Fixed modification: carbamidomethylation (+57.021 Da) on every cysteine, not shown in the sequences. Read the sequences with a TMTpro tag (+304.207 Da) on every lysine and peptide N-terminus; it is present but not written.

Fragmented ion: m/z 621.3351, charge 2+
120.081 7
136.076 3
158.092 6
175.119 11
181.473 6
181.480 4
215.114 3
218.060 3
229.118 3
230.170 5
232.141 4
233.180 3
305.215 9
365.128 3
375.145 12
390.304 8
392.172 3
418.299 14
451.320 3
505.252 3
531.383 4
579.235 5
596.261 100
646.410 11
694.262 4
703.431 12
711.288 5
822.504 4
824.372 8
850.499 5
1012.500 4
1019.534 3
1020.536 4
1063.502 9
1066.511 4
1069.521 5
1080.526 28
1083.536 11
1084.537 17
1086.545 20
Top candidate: IIDGFCGR
Assignment confidence: near certain
Modified residues: only the fixed ones | Precursor error: -0.2 ppm | Matched intensity: 65% | Backbone bonds with an ion: 7 of 7 | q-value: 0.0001 | Protein: COMM domain-containing protein 8 (Commd8, Q9CZG3) | Organism: Mus musculus | Stretches of unproven order: none
Annotated peaks:
596.261 → y5
418.299 → b1
375.145 → y3-NH3
703.431 → b4
175.119 → y1
646.410 → b3
305.215 → cleaved tag
824.372 → y7
390.304 → a1
120.081 → imm. F
158.092 → y1-NH3
711.288 → y6
850.499 → b5
579.235 → y5-NH3
822.504 → a5
694.262 → y6-NH3
531.383 → b2
232.141 → y2
365.128 → int. GFC
229.118 → int. ID
392.172 → y3
218.060 → int. CG
215.114 → y2-NH3

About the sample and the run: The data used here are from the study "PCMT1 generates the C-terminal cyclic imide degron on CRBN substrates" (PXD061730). Species listed for the study: Homo sapiens and Mus musculus. Sample conditions: run type: fraction series; material: hippocampus; tmt channels: wild type and Crbn knockout mice (4 each); fraction: 14. The enzyme used for digestion was trypsin. Measured on Orbitrap Eclipse (HCD).